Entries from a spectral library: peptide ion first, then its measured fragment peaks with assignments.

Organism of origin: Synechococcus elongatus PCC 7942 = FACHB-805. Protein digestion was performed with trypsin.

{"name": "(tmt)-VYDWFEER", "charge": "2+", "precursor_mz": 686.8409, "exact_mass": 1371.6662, "msms": [[110.072, 37], [112.087, 6, "imm(R-NH3)"], [113.116, 10], [114.128, 6], [115.087, 6], [116.071, 6], [120.081, 26, "imm(F)"], [136.076, 30, "imm(Y)"], [143.118, 7], [145.097, 35], [155.082, 9], [157.134, 9], [158.093, 15, "y1-NH3"], [159.092, 16, "imm(W)"], [171.113, 10], [173.150, 7], [175.119, 53, "y1"], [184.108, 6], [185.129, 10], [188.160, 6], [195.077, 9], [211.701, 28], [212.103, 21], [228.135, 14], [230.170, 100, "tag ion"], [242.150, 7], [248.181, 50], [256.129, 33], [286.140, 7], [300.155, 11], [301.244, 14, "a1"], [304.162, 25, "y2"], [329.239, 22, "b1"], [343.255, 6], [371.193, 13], [376.276, 23], [398.166, 5], [402.732, 6], [409.172, 6], [470.224, 7], [492.303, 6, "b2"], [516.298, 11], [527.382, 5], [528.397, 51], [539.339, 12], [559.342, 7], [587.336, 17], [607.329, 46, "b3"], [610.376, 8], [658.408, 6], [667.398, 29], [726.473, 8], [766.352, 41, "y5"], [793.408, 19, "b4"], [804.457, 7], [891.489, 7], [940.476, 8, "b5"], [1044.445, 10, "y7"], [1049.559, 9], [1069.523, 6, "b6"], [1214.550, 9], [1215.549, 9], [1216.550, 9], [1218.556, 18]]}
How sure: very high, 99%

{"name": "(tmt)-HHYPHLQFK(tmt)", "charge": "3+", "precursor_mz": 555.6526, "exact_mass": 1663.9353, "msms": [[110.072, 16, "imm(H)"], [136.076, 6, "imm(Y)"], [159.998, 5], [173.150, 5], [175.119, 10], [176.160, 3], [186.153, 4], [202.097, 6], [207.124, 13], [212.435, 10], [212.443, 21], [214.141, 4], [220.108, 7], [230.170, 40, "tag ion"], [232.188, 4], [235.119, 10], [245.181, 26], [247.197, 6], [248.181, 100], [251.150, 3], [252.648, 3, "b2++"], [270.163, 3], [289.171, 4], [290.174, 4], [302.413, 4], [319.168, 3], [320.181, 4], [331.220, 3], [332.137, 4], [339.234, 4, "a1"], [348.203, 12, "internal PHL"], [349.163, 13], [367.230, 13, "b1"], [376.276, 10, "y1"], [378.227, 3], [419.225, 3], [421.250, 3], [437.237, 13], [440.247, 28], [440.269, 4], [451.235, 6, "b5++"], [451.276, 3, "y5++"], [464.226, 3], [466.234, 21], [478.283, 3], [496.292, 8], [504.289, 21, "b2"], [509.297, 5], [523.286, 6], [523.344, 10, "y2"], [523.371, 37], [527.352, 3], [537.293, 12], [537.384, 3], [538.272, 4], [634.378, 4, "y3-NH3"], [639.357, 6, "a3"], [651.403, 12, "y3"], [667.353, 16, "b3"], [764.487, 9, "y4"], [891.614, 5], [901.544, 3, "y5"], [955.459, 5], [998.596, 4, "y6"]]}
How sure: very high, 99%

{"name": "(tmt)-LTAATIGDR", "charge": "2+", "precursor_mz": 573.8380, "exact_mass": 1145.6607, "msms": [[110.072, 12], [112.087, 9, "imm(R-NH3)"], [115.087, 4], [116.071, 8], [136.076, 7], [158.093, 20, "y1-NH3"], [173.092, 4, "internal TA"], [173.150, 6], [175.119, 84, "y1"], [175.156, 4], [186.153, 5], [187.144, 3], [188.159, 6], [198.134, 22], [200.140, 3], [200.147, 4], [211.946, 4], [211.954, 26], [230.170, 100, "tag ion"], [245.181, 6], [247.197, 8], [248.181, 42], [258.166, 5], [273.119, 8, "y2-NH3"], [315.259, 19, "a1"], [317.174, 12], [330.141, 15, "y3-NH3"], [343.254, 21, "b1"], [345.177, 4, "internal TAAT"], [345.193, 3], [347.168, 4, "y3"], [376.276, 6], [400.276, 4], [424.251, 5], [441.292, 3], [443.226, 5, "y4-NH3"], [444.302, 13, "b2"], [447.314, 3], [460.252, 3, "y4"], [487.345, 4, "a3"], [515.339, 17, "b3"], [551.826, 8], [558.381, 3, "a4"], [561.299, 3, "y5"], [564.833, 10, "precursor-H2O++"], [586.376, 28, "b4"], [632.336, 6, "y6"], [643.399, 6], [659.430, 4, "a5"], [669.413, 11, "b5-H2O"], [687.424, 34, "b5"], [703.372, 9, "y7"], [760.396, 3], [782.497, 5, "b6-H2O"], [800.508, 3, "b6"], [804.421, 28, "y8"], [857.529, 4, "b7"], [917.507, 11], [948.523, 7], [972.561, 12, "b8"], [974.535, 6], [988.542, 4], [989.543, 22], [992.550, 63]]}
How sure: very high, 99%